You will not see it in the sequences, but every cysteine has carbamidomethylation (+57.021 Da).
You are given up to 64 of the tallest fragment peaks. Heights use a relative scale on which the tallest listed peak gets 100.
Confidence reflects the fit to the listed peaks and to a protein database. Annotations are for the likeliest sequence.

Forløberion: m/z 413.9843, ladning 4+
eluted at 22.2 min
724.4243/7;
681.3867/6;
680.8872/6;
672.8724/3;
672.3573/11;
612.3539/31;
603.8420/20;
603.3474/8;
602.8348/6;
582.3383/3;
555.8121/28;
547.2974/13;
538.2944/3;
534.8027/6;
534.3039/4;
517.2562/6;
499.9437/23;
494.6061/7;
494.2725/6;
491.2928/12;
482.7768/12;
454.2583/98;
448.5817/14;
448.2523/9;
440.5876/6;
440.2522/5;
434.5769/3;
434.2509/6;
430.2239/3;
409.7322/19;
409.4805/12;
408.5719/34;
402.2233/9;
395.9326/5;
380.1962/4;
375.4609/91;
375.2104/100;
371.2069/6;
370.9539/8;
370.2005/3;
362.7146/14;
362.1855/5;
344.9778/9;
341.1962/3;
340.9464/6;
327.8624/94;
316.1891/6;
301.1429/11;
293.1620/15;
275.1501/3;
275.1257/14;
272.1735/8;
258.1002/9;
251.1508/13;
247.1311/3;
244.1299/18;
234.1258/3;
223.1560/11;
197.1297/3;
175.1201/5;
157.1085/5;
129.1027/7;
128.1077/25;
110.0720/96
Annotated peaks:
110.0720 H immonium
128.1077 a1
157.1085 y1-H2O
175.1201 y1
223.1560 int(HL-CO)
247.1311 int(HH-CO)
251.1508 int(HL)
272.1735 y2
275.1257 int(HH)
275.1501 b2-H2O
293.1620 b2
327.8624 y8 3+
340.9464 y11 4+
341.1962 y11 4+ iso1
362.1855 int(HLE-H2O)
362.7146 y6 2+
375.2104 y12 4+
375.4609 y12 4+ iso1
380.1962 int(HLE)
402.2233 a3
408.5719 y10 3+
409.4805 parent-H2O 4+
409.7322 parent-NH3 4+
430.2239 b3
454.2583 y11 3+
482.7768 y8-NH3 2+
491.2928 y8 2+
499.9437 y12 3+
517.2562 int(HHLE)
547.2974 y9-NH3 2+
555.8121 y9 2+
603.3474 y10-H2O 2+
603.8420 y10-NH3 2+
612.3539 y10 2+
672.3573 b5
680.8872 y11 2+
681.3867 y11 2+ iso1
724.4243 y6
Candidates, best first:
#1 [Acetyl]-IHHLETRPAQRPR (prob. 0.99)
PTMs: acetylation on the N-terminus
Formula: C71H117N27O19
Matched intensity: 84%
Backbone bonds with an ion: 8 of 12
Protein: Tyrosine 3-monooxygenase (TH, P07101)
Location: 141-153
Measured neutral mass: 1651.908 Da

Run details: The specimen is from Homo sapiens. Proteolysis was carried out with trypsin. For these spectra the fragmentation method was HCD.